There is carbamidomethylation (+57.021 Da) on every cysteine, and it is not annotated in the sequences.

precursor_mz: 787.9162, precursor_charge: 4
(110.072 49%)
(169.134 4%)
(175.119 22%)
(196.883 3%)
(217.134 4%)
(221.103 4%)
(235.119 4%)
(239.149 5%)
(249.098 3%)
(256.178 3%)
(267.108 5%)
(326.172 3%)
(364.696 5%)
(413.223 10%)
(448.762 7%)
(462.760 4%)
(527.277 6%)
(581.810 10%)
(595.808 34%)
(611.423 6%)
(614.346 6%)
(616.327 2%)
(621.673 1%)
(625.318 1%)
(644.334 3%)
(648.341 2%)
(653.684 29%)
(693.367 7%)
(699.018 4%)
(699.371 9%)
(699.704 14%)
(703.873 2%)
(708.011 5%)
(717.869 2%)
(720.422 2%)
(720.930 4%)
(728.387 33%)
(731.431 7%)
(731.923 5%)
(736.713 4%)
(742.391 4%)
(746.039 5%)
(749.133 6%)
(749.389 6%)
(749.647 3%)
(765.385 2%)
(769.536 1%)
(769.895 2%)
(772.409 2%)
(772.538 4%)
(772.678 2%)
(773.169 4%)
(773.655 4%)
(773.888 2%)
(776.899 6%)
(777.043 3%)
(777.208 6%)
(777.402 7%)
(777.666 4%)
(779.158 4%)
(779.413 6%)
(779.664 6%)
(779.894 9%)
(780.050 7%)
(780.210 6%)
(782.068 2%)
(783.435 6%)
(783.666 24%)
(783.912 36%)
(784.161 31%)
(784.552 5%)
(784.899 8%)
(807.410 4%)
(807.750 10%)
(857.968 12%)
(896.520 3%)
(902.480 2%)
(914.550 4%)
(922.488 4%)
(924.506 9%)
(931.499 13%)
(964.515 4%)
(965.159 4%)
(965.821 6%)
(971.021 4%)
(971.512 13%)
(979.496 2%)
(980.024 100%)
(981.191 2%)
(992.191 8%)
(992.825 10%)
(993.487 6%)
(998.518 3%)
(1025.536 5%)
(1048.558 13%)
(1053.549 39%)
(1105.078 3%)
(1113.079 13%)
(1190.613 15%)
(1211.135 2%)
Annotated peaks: 175.12: y1 +R, 914.55: y8, 857.97: y16(2+), 931.50: y17(2+) +F, 980.02: y18(2+) +P, 653.68: y18(3+), 1048.56: y19(2+) +H, 699.37: y19(3+), 1113.08: y20(2+) +E, 742.39: y20(3+), 1211.14: y22(2+) +PV, 965.16: y27(3+), 256.18: b2 +VR, 614.35: b6, 728.39: b7 +N, 364.70: b7(2+), 413.22: b8(2+) +P, 924.51: b9 +V, 462.76: b9(2+), 1053.55: b10 +E, 527.28: b10(2+), 1190.61: b11 +H, 595.81: b11(2+), 644.33: b12(2+) +P, 717.87: b13(2+) +F, 708.01: b20(3+), 807.41: b23(3+) +IGK, 992.19: b28(3+), 922.49: y17-18(2+), 971.02: y18-18(2+), 971.51: y18-17(2+), 239.15: b2-17, 783.67: p-17(4+), 235.12: internal HP, 249.10: internal EH-18, 267.11: internal EH, 326.17: internal PVE, 110.07: imm. H, 699.70: y19(3+)+i, 783.91: p-17(4+)+i, 784.16: p-17(4+)+2i, 807.75: b23(3+)+i
Ranking:
1) VRGVAMNPVEHPFGGGNHQHIGKPSTIRR [strong]
PTMs: none
Molecular formula: C136H218N48O37S
Theoretical neutral mass: 3147.6373 Da
Precursor mass error: -0.5 ppm
Explained intensity: 71%
Backbone bonds with an ion: 13 of 28
Protein match: Large ribosomal subunit protein uL2 (RPL8, P62917)
Stretches of unproven order: V1-R2, G3-M6, G14-H20, G22-K23, P24-R28

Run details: Sampled organism(s): Homo sapiens. Sample conditions: strain: HEK293T; medium: DMEM with 10% fetal calf serum and 2 mM glutamine; method: Q Exactive, HCD, label-free. Digested with trypsin. The peptide ions were fragmented by HCD.